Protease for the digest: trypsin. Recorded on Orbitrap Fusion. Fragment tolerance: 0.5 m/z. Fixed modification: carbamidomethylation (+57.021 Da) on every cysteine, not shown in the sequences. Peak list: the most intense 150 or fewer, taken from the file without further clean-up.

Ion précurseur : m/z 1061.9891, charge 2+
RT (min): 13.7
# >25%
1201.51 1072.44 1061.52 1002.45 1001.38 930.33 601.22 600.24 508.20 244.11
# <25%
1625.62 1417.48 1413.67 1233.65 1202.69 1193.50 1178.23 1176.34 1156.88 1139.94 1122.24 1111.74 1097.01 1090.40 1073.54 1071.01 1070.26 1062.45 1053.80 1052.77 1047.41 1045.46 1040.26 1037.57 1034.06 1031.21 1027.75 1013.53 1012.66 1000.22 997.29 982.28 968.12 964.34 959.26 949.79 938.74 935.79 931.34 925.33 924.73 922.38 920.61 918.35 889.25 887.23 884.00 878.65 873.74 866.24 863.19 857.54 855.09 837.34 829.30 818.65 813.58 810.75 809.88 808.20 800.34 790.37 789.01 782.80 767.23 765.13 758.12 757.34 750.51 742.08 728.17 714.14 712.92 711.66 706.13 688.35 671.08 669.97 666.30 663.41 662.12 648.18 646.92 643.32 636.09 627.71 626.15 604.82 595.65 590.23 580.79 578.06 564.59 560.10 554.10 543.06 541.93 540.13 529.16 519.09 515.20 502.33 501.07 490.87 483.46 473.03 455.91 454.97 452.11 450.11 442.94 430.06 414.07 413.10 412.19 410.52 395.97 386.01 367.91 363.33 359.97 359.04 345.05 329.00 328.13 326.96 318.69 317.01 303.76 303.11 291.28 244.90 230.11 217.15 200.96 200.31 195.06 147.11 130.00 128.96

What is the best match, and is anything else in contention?
1) STSSSQQSEEAATTQAVADPK - 99%

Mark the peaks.
147.11 → y1
244.11 → y2
359.04 → y3
430.06 → y4
529.16 → y5
600.24 → y6
728.17 → y7
829.30 → y8
930.33 → y9
1001.38 → y10
1072.44 → y11
1201.51 → y12
1417.48 → y14
837.34 → y16++
450.11 → b5
578.06 → b6
706.13 → b7
922.38 → b9
1122.24 → b11
1193.50 → b12
128.96 → y1-H2O
412.19 → y4-H2O
413.10 → y4-NH3
345.05 → b4-H2O
560.10 → b6-H2O
1176.34 → b12-NH3
765.13 → a8
1052.77 → precursor-H2O++
931.34 → y9 13C
1002.45 → y10 13C
1073.54 → y11 13C
1202.69 → y12 13C

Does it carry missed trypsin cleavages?
The peptide contains none.

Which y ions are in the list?
y1, y2, y3, y4, y5, y6, y7, y8, y9, y10, y11, y12, y14 and y16.